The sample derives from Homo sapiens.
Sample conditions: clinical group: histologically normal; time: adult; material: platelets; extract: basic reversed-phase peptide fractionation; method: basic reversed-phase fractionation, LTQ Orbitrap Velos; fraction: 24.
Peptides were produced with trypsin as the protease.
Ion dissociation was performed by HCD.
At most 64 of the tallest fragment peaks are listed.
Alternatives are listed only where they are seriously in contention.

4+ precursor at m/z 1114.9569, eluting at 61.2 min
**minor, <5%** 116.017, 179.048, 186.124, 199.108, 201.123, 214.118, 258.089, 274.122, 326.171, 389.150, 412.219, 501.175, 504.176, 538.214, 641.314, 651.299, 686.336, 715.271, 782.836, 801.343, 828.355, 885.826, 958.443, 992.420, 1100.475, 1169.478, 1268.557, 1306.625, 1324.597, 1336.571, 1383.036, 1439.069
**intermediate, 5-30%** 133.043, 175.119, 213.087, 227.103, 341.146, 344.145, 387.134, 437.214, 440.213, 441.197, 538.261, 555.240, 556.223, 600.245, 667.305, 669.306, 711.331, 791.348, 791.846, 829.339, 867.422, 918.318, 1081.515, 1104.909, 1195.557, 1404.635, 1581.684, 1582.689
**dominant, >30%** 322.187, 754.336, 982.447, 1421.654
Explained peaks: 175.119 -> y1 +R; 322.187 -> y2 +F; 437.214 -> y3 +D; 538.261 -> y4 +T; 667.305 -> y5 +E; 754.336 -> y6 +S; 867.422 -> y7 +I; 982.447 -> y8 +D; 1081.515 -> y9 +V; 1195.557 -> y10 +N; 1324.597 -> y11 +E; 1421.654 -> y12 +P; 711.331 -> y12^2+; 1581.684 -> y13 +C[Carbamidomethyl]; 791.348 -> y13^2+; 918.318 -> b9; 1404.635 -> y12-NH3; 782.836 -> y13-NH3^2+; 186.124 -> internal NV-CO; 199.108 -> internal PE-CO; 201.123 -> internal IS; 213.087 -> internal PD; 214.118 -> internal NV; 227.103 -> internal PE; 258.089 -> internal C[Carbamidomethyl]P; 274.122 -> internal IC[Carbamidomethyl]; 326.171 -> internal PDI; 341.146 -> internal PEN; 344.145 -> internal DID; 387.134 -> internal C[Carbamidomethyl]PE; 389.150 -> internal DIC[Carbamidomethyl]; 440.213 -> internal PENV; 441.197 -> internal PDID; 501.175 -> internal C[Carbamidomethyl]PEN; 504.176 -> internal DDIC[Carbamidomethyl]; 555.240 -> internal PENVD; 556.223 -> internal PDIDD; 669.306 -> internal PDIDDI; 133.043 -> imm. C(cam); 791.846 -> y13^2+ 13C; 1582.689 -> y13 13C
Candidates, best first: {"[Carbamyl]-DSDGDGRGDAC[Carbamidomethyl]KDDFDHDSVPDIDDIC[Carbamidomethyl]PENVDISETDFR": "very likely"}
Mods: carbamylation on the N-terminus, carbamidomethylation on C11 and carbamidomethylation on C27
Formula: C179H266N52O78S2
Calculated mass: 4455.7888 Da
Precursor mass error: +2.2 ppm
Bonds covered: 14 of 38
Source protein: Thrombospondin-1 (THBS1, P07996)
Location: 920-958
Organism: Homo sapiens
Residues the ladder does not order: D1-D9, A10-I26